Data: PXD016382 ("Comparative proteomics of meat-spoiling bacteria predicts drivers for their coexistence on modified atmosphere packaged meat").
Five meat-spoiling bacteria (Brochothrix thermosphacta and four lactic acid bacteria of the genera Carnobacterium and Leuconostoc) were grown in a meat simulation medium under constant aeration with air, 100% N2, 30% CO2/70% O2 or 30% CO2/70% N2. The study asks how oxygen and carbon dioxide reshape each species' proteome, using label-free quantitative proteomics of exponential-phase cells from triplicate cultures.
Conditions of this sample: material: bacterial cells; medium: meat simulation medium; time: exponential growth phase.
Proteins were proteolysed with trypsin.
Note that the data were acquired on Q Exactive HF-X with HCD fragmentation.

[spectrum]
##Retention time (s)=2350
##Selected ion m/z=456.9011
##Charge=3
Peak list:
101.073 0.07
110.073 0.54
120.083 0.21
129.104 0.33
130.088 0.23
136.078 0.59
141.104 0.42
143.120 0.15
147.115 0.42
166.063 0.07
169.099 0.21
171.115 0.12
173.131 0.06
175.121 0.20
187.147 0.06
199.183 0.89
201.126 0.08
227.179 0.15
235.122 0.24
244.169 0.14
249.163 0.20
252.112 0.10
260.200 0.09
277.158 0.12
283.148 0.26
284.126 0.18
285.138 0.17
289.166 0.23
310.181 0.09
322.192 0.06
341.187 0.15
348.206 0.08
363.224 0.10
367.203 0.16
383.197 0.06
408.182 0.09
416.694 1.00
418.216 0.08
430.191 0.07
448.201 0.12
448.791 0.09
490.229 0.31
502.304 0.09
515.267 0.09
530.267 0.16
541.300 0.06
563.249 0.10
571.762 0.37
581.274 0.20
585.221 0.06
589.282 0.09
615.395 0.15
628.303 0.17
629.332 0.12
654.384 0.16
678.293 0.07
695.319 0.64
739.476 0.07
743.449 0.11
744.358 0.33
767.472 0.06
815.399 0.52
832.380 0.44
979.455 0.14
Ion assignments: 175.12 [y(1) +R], 289.17 [y(2) +N], 581.27 [y(4) +YE], 695.32 [y(5) +N], 832.38 [y(6) +H], 416.69 [y(6)++], 979.46 [y(7) +F], 490.23 [y(7)++], 571.76 [y(8)++ +Y], 628.30 [y(9)++ +I], 227.18 [b(2) +II], 678.29 [y(5)-NH3], 408.18 [y(6)-NH3++], 563.25 [y(8)-NH3++], 589.28 [b(9)-NH3++], 199.18 [a(2)], 249.16 [internal IY-CO], 252.11 [internal HN], 277.16 [internal IY], 285.14 [internal FH], 448.20 [internal YFH], 110.07 [H immonium], 120.08 [F immonium], 136.08 [Y immonium]
Top hit: IIYFHNYENR
ID confidence: 0.99
Not ruled out: none in contention
PTMs: none
Error: +14.0 ppm
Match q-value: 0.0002
Protein match: Choloylglycine hydrolase family protein (RAK27_09090, A0AAW9K201)
Observed mass: 1367.681 Da
Residues the ladder does not order: Y7-E8